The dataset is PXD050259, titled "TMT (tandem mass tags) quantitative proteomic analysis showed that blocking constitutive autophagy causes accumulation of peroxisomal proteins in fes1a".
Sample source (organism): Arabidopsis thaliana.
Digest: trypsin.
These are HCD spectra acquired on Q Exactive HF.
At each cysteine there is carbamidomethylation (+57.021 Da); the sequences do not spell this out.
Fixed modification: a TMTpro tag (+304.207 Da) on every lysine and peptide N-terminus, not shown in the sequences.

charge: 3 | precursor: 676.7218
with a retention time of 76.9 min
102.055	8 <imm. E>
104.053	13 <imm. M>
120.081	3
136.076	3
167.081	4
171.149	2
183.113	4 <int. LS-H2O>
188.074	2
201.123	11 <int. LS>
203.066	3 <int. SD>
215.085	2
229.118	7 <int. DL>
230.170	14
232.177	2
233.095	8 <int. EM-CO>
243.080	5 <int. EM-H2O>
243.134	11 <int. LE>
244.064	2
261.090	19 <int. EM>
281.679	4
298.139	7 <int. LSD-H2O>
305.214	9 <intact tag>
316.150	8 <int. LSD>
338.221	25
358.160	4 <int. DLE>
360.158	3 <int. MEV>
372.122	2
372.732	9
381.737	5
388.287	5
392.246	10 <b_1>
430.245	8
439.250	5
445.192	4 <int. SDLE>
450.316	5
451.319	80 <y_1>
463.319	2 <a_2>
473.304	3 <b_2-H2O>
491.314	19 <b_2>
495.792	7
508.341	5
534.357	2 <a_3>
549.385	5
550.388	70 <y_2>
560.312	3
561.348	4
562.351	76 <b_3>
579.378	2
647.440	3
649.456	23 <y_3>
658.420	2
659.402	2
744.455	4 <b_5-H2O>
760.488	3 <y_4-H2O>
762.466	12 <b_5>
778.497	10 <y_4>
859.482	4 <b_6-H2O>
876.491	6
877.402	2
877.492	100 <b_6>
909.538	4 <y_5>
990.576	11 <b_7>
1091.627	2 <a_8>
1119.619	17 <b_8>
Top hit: SVALSDLEMEVVK 99%
Formula: C77[13C]14H156N16[15N]4O28S; Monoisotopic mass: 2027.1470 Da; Error: -1.7 ppm; Matched intensity: 80%; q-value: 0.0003